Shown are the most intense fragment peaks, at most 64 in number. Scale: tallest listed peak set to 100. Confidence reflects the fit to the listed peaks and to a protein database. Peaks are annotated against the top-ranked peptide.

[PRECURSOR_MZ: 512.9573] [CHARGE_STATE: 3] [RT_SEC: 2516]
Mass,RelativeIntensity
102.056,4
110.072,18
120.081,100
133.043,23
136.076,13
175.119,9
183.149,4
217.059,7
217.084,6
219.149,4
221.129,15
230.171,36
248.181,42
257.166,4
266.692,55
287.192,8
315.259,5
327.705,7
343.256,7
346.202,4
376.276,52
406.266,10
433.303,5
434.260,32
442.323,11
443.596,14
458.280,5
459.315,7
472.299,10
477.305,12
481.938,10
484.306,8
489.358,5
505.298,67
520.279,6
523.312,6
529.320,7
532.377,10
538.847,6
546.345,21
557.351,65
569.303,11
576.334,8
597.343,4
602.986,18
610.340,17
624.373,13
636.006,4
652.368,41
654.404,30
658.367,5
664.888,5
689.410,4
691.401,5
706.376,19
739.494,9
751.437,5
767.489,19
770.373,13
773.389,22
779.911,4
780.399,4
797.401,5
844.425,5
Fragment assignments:
| m/z | ion |
|---|---|
| 376.276 | y(1) |
| 523.312 | y(2) |
| 610.340 | y(3) |
| 770.373 | y(4) |
| 343.256 | b(1) |
| 442.323 | b(2) |
| 557.351 | b(3) |
| 654.404 | b(4) |
| 767.489 | b(5) |
| 459.315 | y(2)-CH4SO |
| 505.298 | y(2)-H2O |
| 546.345 | y(3)-CH4SO |
| 706.376 | y(4)-CH4SO |
| 315.259 | a(1) |
| 739.494 | a(5) |
| 133.043 | C(cam) immonium |
| 230.171 | whole tag |
Candidate peptides:
1) [TMT6plex]-LVDPLC[Carbamidomethyl]SM[Oxidation]K[TMT6plex] | 0.99
Modified residues: a TMT 6/10/11-plex tag on the N-terminus, carbamidomethylation on C6, oxidation on M8 and a TMT 6/10/11-plex tag on K9
Calculated monoisotopic mass: 1535.8457 Da
Backbone bonds with an ion: 8 of 8
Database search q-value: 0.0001
Protein match: Glucosamine-6-phosphate isomerase (Gnpda2, F7FL82)
Residues: 265-273
Order taken from the database: none

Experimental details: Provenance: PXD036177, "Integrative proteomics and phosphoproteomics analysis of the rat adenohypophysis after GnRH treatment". Origin (species): Rattus norvegicus. The protease here was trypsin. Instrument: Q Exactive HF (fragmentation by HCD).